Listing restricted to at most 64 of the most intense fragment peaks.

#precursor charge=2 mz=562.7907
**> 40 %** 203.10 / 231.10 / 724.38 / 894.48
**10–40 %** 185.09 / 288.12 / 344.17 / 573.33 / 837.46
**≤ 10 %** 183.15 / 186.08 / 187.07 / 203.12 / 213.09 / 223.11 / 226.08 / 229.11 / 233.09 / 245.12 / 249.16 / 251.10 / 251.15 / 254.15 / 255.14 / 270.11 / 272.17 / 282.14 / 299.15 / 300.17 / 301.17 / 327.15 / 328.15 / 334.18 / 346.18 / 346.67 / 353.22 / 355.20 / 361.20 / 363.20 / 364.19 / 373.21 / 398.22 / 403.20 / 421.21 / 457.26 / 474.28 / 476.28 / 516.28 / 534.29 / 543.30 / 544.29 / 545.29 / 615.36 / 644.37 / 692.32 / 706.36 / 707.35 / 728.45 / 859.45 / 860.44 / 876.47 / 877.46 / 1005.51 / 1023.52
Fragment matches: [(894.48, "y7"), (203.10, "a2"), (724.38, "y5"), (231.10, "b2"), (288.12, "b3"), (344.17, "y2-NH3"), (837.46, "y6"), (361.20, "y2"), (474.28, "y3"), (1023.52, "y8"), (346.18, "int LYS-H2O"), (270.11, "b3-H2O"), (421.21, "int GLYS"), (457.26, "y3-NH3"), (877.46, "y7-NH3"), (187.07, "int EG"), (1005.51, "y8-H2O"), (707.35, "y5-NH3"), (251.10, "int YS"), (876.47, "y7-H2O"), (706.36, "y5-H2O"), (300.17, "int LW"), (334.18, "int GLY"), (233.09, "int YS-H2O"), (364.19, "int LYS"), (544.29, "y4-NH3"), (272.17, "int LW-CO"), (223.11, "int YS-CO"), (213.09, "b2-H2O"), (543.30, "y4-H2O")]
Best hit: TEGLYSLWR (high)
PTMs: none; Chemical formula: C52H77N13O15; Calculated mass: 1123.5662 Da; Cleavages seen: 6 of 8; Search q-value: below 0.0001; Neutral mass: 1123.567 Da; Order not fixed by the main ion series: Y5-S6, W8-R9
Apparently also in the isolation window: LHFFM[Oxidation]M[Oxidation]GFAPLTSR (3+, m/z 562.94): b2 251.15, y3 363.20, b3 398.22, y4 476.28, b4 545.29, y5 573.33, y6 644.37, b5 692.32

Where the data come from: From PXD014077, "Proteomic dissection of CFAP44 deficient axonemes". The sample under study is from Leishmania mexicana MHOM/GT/2001/U1103. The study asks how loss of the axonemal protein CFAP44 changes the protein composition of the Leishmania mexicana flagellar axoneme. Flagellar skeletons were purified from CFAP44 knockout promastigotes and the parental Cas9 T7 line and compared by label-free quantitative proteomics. The enzyme used for digestion was trypsin. These are HCD spectra acquired on Q Exactive.